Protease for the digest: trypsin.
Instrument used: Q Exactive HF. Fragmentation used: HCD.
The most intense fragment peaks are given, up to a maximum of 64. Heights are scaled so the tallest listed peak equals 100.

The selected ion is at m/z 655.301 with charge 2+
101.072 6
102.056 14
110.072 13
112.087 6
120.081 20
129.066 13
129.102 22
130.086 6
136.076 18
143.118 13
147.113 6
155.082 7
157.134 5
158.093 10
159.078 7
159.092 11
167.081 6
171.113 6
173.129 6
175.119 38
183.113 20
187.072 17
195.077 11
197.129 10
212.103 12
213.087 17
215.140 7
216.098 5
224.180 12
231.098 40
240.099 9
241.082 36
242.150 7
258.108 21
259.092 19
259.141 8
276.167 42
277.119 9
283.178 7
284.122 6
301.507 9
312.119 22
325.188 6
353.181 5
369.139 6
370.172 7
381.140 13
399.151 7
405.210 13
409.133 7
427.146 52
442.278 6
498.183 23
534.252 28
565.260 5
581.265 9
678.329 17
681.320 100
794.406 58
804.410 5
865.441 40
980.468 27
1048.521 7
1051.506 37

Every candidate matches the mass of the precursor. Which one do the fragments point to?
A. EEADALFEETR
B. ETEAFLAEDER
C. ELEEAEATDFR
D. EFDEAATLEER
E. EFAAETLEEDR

Answer: A
b and y ions that find a matching peak: 10 for A, 2 for B, 1 for C, 2 for D and 2 for E.

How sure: firm
Peak identities:
| m/z | ion |
|---|---|
| 102.056 | a1+ |
| 112.087 | immonium R-NH3 |
| 120.081 | immonium F |
| 158.093 | y1-NH3+ |
| 159.078 | internal AD-CO |
| 175.119 | y1+ |
| 187.072 | internal AD |
| 231.098 | a2+ |
| 241.082 | b2-H2O+ |
| 258.108 | internal ADA |
| 259.092 | b2+ |
| 259.141 | y2-NH3+ |
| 276.167 | y2+ |
| 277.119 | internal FE |
| 312.119 | b3-H2O+ |
| 405.210 | y3+ |
| 427.146 | b4-H2O+ |
| 498.183 | b5-H2O+ |
| 534.252 | y4+ |
| 681.320 | y5+ |
| 794.406 | y6+ |
| 865.441 | y7+ |
| 980.468 | y8+ |
| 1051.506 | y9+ |